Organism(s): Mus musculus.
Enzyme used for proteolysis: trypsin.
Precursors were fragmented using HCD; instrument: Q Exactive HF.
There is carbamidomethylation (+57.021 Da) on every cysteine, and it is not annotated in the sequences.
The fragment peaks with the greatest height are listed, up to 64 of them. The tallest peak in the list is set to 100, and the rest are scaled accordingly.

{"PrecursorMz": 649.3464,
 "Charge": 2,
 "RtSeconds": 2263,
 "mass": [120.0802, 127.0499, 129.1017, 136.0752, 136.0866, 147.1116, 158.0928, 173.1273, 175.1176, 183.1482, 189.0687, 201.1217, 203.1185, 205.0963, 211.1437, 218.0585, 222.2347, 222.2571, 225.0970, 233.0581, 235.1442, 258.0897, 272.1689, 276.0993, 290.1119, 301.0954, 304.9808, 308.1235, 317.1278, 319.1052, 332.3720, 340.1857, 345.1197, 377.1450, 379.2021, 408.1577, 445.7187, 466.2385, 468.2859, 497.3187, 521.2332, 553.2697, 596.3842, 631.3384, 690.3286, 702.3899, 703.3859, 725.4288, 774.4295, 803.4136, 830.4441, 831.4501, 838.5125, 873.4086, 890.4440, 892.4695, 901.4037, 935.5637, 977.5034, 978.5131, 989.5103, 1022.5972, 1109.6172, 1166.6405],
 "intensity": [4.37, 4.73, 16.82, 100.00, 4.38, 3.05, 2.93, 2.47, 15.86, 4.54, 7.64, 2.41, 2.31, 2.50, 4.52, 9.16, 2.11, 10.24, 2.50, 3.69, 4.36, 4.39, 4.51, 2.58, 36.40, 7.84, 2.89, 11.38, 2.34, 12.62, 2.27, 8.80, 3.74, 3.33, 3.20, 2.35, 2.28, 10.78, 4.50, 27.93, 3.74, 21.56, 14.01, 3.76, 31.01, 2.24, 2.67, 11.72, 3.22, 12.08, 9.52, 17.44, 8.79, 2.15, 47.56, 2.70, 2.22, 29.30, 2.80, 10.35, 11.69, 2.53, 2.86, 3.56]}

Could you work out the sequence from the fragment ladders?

The precursor ion at m/z 649.3464 carries charge 2+, so its neutral mass is 1296.678 Da.

y series read C-terminus first; origin at water plus a proton (19.018):
y1 175.1176: +156.0998 = R
y2 272.1689: +97.0513 = P
y4 497.3187: +225.1498 = perhaps K + P (order unknown)
y5 596.3842: +99.0655 = V
y6 725.4288: +129.0446 = E
y7 838.5125: +113.0837 = L/I
y8 935.5637: +97.0512 = P
y9 1022.5972: +87.0335 = S
y10 1109.6172: +87.0200 = S
y11 1166.6405: +57.0233 = G
Last y -> MH+ (whole peptide): 131.05 = M

b series, read from the N-terminus, starting from a proton (1.007):
b2 189.0687: +188.0614 = perhaps G + M, or S + T (order unknown)
b3 276.0993: +87.0306 = S

These steps get as far as MGSSPLEV[225.1498 Da]PR, leaving the gaps open. Any L could be I.

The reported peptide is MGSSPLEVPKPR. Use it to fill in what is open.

PK accounts for the 225.1498 gap (calc. 225.148).
Total: 1296.686 Da calculated, 1296.678 Da from the precursor.

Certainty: 99%
Annotated peaks: 158.0928 = y1-NH3, 175.1176 = y1, 189.0687 = b2, 258.0897 = b3-H2O, 272.1689 = y2, 276.0993 = b3, 340.1857 = int(PLE), 345.1197 = b4-H2O, 468.2859 = y8 2+, 497.3187 = y4, 596.3842 = y5, 725.4288 = y6, 838.5125 = y7, 935.5637 = y8, 1022.5972 = y9, 1109.6172 = y10, 1166.6405 = y11
Likely interfering peptide: GSYVSIHSSGFR, charge 2, m/z 648.82; its peaks: 308.1235 = b3, 466.2385 = y4, 553.2697 = y5, 690.3286 = y6, 803.4136 = y7, 890.4440 = y8, 989.5103 = y9